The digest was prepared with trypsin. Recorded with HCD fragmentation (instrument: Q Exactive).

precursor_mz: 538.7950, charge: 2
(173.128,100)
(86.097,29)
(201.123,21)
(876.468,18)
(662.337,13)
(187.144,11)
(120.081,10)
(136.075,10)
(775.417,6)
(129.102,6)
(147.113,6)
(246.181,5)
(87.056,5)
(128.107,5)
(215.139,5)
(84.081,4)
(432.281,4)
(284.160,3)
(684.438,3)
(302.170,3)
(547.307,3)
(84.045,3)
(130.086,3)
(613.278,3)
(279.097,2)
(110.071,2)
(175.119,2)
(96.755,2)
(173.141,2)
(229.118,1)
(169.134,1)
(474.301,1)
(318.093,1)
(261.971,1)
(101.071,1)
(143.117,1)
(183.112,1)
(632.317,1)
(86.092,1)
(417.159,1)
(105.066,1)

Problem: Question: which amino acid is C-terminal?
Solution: K, lysine.

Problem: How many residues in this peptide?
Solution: A total of 10 residues.

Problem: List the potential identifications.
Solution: SITLDDSVVK
Certainty: 99%
Also possible: none in contention

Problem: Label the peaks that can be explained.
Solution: 147.11 = y1 | 246.18 = y2 | 432.28 = y4 | 547.31 = y5 | 662.34 = y6 | 775.42 = y7 | 876.47 = y8 | 201.12 = b2 | 302.17 = b3 | 129.10 = y1-H2O | 130.09 = y1-NH3 | 183.11 = b2-H2O | 284.16 = b3-H2O | 173.13 = a2 | 187.14 = int IT-CO | 215.14 = int IT | 229.12 = int LD | 318.09 = int DDS | 417.16 = int DDSV | 84.08 = imm. K-NH3 | 86.10 = imm. L/I

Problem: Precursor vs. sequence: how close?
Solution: theoretical_mz=538.7953; error=-0.6 ppm.

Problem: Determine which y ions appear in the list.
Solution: y1, y2, y4, y5, y6, y7 and y8.